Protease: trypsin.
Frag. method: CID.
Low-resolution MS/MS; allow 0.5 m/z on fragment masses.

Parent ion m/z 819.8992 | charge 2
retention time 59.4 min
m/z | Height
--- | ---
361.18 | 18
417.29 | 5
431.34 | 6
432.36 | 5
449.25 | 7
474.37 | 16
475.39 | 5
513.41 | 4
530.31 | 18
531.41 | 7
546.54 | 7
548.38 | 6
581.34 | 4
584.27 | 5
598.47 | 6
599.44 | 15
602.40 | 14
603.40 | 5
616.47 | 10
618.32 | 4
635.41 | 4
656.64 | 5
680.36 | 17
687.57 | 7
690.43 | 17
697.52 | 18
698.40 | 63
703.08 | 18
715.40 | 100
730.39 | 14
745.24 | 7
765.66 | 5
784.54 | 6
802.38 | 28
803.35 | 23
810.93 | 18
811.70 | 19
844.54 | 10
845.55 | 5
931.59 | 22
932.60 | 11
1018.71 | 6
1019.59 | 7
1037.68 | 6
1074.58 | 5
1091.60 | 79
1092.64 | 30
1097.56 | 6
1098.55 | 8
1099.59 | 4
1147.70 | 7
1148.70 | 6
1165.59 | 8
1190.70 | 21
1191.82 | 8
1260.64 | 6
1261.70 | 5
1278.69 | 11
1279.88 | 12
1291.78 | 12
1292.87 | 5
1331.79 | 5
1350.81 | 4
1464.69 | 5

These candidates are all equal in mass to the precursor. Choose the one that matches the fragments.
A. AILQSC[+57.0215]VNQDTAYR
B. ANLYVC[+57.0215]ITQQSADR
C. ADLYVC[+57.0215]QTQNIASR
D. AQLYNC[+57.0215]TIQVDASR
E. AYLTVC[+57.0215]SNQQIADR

Result: E, AYLTVC[+57.0215]SNQQIADR. Matching b and y ions: 3 for A, 5 for B, 2 for C, 4 for D and 18 for E.

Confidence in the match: confident, 99%
Labelled peaks: y3 (361.18), y4 (474.37), y5 (602.40), y6 (730.39), y7 (844.54), y8 (931.59), y9 (1091.60), y9^2 (546.54), y10 (1190.70), y11 (1291.78), y12^2 (703.08), y13^2 (784.54), b4 (449.25), b5 (548.38), b9 (1037.68), b10 (1165.59), b11 (1278.69), b13 (1464.69), y9-17 (1074.58), b4-18 (431.34), b5-18 (530.31), b6-18 (690.43), b9-18 (1019.59), b10-18 (1147.70), b11-18 (1260.64), b12-18 (1331.79), a6 (680.36), p-18^2 (810.93), y4 13C (475.39), y5 13C (603.40), y7 13C (845.55), y8 13C (932.60), y9 13C (1092.64), y10 13C (1191.82), y11 13C (1292.87)